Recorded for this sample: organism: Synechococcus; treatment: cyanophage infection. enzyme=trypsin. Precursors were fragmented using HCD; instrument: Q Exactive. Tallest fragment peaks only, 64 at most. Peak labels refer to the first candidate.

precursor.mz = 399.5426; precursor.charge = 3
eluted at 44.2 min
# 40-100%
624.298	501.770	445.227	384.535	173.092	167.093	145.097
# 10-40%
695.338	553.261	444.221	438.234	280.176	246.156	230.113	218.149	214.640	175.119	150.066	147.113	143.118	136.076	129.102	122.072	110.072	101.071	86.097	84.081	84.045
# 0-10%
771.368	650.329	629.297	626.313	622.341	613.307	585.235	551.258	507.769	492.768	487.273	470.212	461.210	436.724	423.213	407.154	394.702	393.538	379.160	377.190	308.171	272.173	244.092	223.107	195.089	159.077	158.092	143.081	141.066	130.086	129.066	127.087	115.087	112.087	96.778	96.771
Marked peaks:
m/z 175.119: y1 +R
m/z 272.173: y2 +P
m/z 214.640: y3 2+ +R
m/z 394.702: y7 2+
m/z 445.227: y8 2+ +T
m/z 501.770: y9 2+ +L
m/z 195.089: b1 +(+57.02)-H
m/z 308.171: b2 +L
m/z 158.092: y1-NH3
m/z 613.307: y5-NH3
m/z 771.368: y7-NH3
m/z 492.768: y9-H2O 2+
m/z 167.093: a1
m/z 280.176: a2
m/z 393.538: precursor-H2O 3+
m/z 86.097: L/I immonium
m/z 110.072: H immonium
m/z 112.087: R-NH3 immonium
Candidates:
1) (+57.02)-HLTGTSDRPR	50%
2) H(+57.02)LTGTSDRPR	40%
Measured neutral mass: 1195.606 Da